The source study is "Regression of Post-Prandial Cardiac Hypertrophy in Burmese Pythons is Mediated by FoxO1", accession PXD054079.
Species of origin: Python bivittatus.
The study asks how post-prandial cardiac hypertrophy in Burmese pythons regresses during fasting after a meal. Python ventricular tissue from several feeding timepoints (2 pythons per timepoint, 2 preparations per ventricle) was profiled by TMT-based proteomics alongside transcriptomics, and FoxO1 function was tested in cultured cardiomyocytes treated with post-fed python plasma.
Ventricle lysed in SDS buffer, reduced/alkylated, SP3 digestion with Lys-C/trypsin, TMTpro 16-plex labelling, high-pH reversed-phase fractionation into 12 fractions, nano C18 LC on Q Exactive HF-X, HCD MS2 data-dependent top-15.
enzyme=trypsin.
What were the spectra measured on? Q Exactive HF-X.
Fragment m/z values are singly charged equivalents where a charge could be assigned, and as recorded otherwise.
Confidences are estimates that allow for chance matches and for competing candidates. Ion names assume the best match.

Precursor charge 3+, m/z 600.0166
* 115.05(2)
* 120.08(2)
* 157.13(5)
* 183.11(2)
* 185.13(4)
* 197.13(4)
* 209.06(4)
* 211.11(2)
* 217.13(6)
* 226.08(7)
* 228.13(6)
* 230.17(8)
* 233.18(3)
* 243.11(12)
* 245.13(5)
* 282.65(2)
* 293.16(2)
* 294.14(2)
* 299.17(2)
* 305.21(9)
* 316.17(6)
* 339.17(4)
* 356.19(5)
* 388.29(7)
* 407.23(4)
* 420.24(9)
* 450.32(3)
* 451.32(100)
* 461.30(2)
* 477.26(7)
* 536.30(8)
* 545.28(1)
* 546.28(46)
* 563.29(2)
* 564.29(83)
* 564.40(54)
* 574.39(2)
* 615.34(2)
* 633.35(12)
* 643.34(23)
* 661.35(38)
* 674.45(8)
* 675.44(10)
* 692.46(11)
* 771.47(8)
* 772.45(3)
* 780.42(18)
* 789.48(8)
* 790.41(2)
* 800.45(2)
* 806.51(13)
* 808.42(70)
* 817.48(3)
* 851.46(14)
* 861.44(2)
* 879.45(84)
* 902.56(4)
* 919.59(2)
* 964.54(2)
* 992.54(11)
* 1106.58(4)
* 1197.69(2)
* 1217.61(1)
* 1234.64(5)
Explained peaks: y1 (451.32), y2 (564.40), y3 (692.46), y4 (806.51), y5 (919.59), b1 (420.24), b2 (477.26), b3 (564.29), b4 (661.35), b5 (808.42), b6 (879.45), b7 (992.54), b8 (1106.58), b9 (1234.64), y3-18 (674.45), y3-17 (675.44), y4-17 (789.48), y5-17 (902.56), b3-18 (546.28), b4-18 (643.34), b5-18 (790.41), b6-18 (861.44), b9-17 (1217.61), a3 (536.30), a4 (633.35), a5 (780.42), a6 (851.46), a7 (964.54), internal AL-28 (157.13), internal AL (185.13), internal PF-28 (217.13), internal LN (228.13), internal NQ (243.11), internal PF (245.13), internal ALN (299.17), internal PFA (316.17), internal LNQ (356.19), imm(F) (120.08), cleaved tag (305.21)
Top candidate: (+304.21)-DGSPFALNQLK(+304.21)
Assignment confidence: 99%
Molecular formula: C69[13C]14H134N16[15N]4O23; Precursor mass error: -0.1 ppm; Matched intensity: 90%; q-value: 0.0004; Protein match: 3-hydroxyisobutyryl-CoA hydrolase (HIBCH, A0A9F2N7M6); Location: 290-300; Neutral mass: 1797.028 Da